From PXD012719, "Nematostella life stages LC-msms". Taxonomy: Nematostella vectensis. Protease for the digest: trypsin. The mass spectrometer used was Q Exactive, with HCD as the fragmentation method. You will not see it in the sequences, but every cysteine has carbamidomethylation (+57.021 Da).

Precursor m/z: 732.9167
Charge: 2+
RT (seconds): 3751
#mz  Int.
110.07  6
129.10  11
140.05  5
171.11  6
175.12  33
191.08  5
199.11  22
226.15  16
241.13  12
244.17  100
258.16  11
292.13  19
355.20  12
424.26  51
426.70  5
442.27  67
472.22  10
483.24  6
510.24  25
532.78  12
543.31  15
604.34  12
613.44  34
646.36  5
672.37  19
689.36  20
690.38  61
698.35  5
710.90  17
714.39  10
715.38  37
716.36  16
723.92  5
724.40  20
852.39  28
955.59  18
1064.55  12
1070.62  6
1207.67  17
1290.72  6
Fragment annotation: y1 at 175.12 | y5 at 613.44 | y8 at 955.59 | y9 at 1070.62 | y10 at 1207.67 | y10 2+ at 604.34 | b2 at 258.16 | b4 at 510.24 | b7 at 852.39 | b7 2+ at 426.70 | b8 2+ at 483.24 | b9 at 1064.55 | b9 2+ at 532.78 | b11 at 1290.72 | b2-NH3 at 241.13 | prec-H2O 2+ at 723.92 | prec-NH3 2+ at 724.40 | H immonium at 110.07
Leading candidate: TRHDNIDIVIIR
P(correct): 0.99
Modified residues: none
Molecular formula: C63H109N21O19
Calculated monoisotopic mass: 1463.8209 Da
Mass error: -1.4 ppm
Matched intensity: 33%
From protein: Isocitrate dehydrogenase [NAD] subunit, mitochondrial (NEMVEDRAFT_v1g173016, A7SPW9)
Species: Nematostella vectensis
Observed mass: 1463.819 Da